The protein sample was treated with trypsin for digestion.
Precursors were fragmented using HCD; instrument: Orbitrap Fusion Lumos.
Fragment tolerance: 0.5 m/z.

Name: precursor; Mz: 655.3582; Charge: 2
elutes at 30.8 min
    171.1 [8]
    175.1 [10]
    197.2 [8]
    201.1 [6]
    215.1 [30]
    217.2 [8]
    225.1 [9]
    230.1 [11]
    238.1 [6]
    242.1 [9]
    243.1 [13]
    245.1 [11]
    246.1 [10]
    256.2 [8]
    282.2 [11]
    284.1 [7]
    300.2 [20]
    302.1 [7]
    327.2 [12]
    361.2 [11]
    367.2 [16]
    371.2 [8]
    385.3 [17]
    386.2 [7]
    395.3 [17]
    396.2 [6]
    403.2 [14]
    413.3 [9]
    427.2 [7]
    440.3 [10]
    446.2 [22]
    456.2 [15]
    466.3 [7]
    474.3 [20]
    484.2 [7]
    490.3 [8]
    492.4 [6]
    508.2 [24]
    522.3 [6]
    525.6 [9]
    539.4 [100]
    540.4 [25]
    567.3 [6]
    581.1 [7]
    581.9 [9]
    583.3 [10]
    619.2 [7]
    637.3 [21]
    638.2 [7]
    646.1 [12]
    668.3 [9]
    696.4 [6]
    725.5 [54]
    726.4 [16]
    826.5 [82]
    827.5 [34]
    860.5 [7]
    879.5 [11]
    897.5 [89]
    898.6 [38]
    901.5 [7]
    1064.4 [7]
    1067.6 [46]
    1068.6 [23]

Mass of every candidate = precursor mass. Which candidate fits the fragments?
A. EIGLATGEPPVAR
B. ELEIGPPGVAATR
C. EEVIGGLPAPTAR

EIGLATGEPPVAR, choice A. b and y ions with a match: 13 for A, 4 for B and 4 for C.

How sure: 99%
Ions assigned: y5 = 539.4, y9 = 897.5, y8 = 826.5, y7 = 725.5, y11 = 1067.6, y9 isotope = 898.6, y8 isotope = 827.5, a2 = 215.1, y5 isotope = 540.4, y11 isotope = 1068.6, b3 = 300.2, a4 = 385.3, b4-H2O = 395.3, y7 isotope = 726.4, a5 = 456.2, b2 = 243.1, y3-H2O = 327.2, b3-H2O = 282.2, y9-H2O = 879.5, y1 = 175.1, y6 = 668.3, b2-H2O = 225.1, b4 = 413.3, b5 = 484.2, b5-H2O = 466.3, y5-NH3 = 522.3, b6-H2O = 567.3, b4-H2O isotope = 396.2